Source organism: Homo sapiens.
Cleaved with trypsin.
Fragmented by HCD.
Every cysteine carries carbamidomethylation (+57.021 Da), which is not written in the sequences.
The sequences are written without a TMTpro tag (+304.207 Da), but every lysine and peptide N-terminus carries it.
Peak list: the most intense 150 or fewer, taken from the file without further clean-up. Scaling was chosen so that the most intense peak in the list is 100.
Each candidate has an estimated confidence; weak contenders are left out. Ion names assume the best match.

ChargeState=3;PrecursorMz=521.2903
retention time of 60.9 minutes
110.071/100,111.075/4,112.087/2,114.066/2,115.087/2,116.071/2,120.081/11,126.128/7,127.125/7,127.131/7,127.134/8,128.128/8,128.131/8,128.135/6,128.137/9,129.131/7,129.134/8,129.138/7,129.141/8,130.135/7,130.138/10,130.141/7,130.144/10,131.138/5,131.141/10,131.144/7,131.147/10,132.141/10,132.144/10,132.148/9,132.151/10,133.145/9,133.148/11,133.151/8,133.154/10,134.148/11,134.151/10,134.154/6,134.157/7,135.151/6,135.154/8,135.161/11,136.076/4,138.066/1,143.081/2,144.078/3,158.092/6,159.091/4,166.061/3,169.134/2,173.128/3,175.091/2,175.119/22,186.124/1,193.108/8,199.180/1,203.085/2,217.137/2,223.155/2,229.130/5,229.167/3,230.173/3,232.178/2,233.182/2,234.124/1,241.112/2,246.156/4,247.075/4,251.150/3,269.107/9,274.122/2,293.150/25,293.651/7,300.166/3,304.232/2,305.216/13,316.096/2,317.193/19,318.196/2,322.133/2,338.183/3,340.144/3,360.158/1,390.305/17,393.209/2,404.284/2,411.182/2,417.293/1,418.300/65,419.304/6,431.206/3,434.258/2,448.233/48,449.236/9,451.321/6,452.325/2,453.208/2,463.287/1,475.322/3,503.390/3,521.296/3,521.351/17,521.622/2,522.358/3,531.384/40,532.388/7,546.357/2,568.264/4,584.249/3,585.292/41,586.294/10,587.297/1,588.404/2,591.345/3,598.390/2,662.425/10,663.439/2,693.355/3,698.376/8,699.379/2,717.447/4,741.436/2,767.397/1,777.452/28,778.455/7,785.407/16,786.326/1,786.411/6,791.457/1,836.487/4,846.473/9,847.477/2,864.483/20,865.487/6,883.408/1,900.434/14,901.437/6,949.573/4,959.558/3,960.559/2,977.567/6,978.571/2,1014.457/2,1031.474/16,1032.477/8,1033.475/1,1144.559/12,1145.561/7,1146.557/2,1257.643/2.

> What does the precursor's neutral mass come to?
By the relation M = (m/z − 1.00728) × 3, M is 1560.849 Da.

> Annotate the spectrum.
ion	m/z
Imm-H	110.071
Imm-H isotope	111.075
Imm-R-NH3	112.087
internal AA-CO	115.087
reporter ion	126.128
reporter ion	127.125
reporter ion	127.131
reporter ion	127.134
reporter ion	128.128
reporter ion	128.131
reporter ion	128.135
reporter ion	128.137
reporter ion	129.131
reporter ion	129.134
reporter ion	129.138
reporter ion	129.141
reporter ion	130.135
reporter ion	130.138
reporter ion	130.141
reporter ion	130.144
reporter ion	131.138
reporter ion	131.141
reporter ion	131.144
reporter ion	131.147
reporter ion	132.141
reporter ion	132.144
reporter ion	132.148
reporter ion	132.151
reporter ion	133.145
reporter ion	133.148
reporter ion	133.151
reporter ion	133.154
reporter ion	134.148
reporter ion	134.151
reporter ion	134.154
reporter ion	134.157
reporter ion	135.151
reporter ion	135.154
reporter ion	135.161
internal AA	143.081
y1-NH3	158.092
internal MA-CO	175.091
y1	175.119
internal MA	203.085
internal LH-CO	223.155
y2-NH3	229.130
internal HM-CO	241.112
y2	246.156
internal MD	247.075
internal LH	251.150
internal HM	269.107
internal MAA	274.122
y5++	293.150
y5++ isotope	293.651
y3-NH3	300.166
tag ion	305.216
y3	317.193
y3 isotope	318.196
internal SLH	338.183
internal HMA	340.144
internal IMD	360.158
a1	390.305
y7++	393.209
internal HMAA	411.182
b1	418.300
b1 isotope	419.304
y4-NH3	431.206
y4	448.233
y4 isotope	449.236
internal DSLH	453.208
a2	503.390
b2	531.384
b2 isotope	532.388
y5-NH3	568.264
y5	585.292
y5 isotope	586.294
y5 2nd isotope	587.297
b3	662.425
y6	698.376
y6 isotope	699.379
y7-H2O	767.397
b4	777.452
b4 isotope	778.455
y7	785.407
y7 isotope	786.411
a5	836.487
b5-H2O	846.473
b5-H2O isotope	847.477
b5	864.483
b5 isotope	865.487
y8-NH3	883.408
y8	900.434
y8 isotope	901.437
a6	949.573
b6-H2O	959.558
b6-H2O isotope	960.559
b6	977.567
b6 isotope	978.571
y9-NH3	1014.457
y9	1031.474
y9 isotope	1032.477
y9 2nd isotope	1033.475
y10	1144.559
y10 isotope	1145.561
y10 2nd isotope	1146.557

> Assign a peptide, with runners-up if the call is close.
{"LIMDSLHMAAR": "confident"}

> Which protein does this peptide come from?
Mitofusin-2 (MFN2, O95140), residues 374 to 384.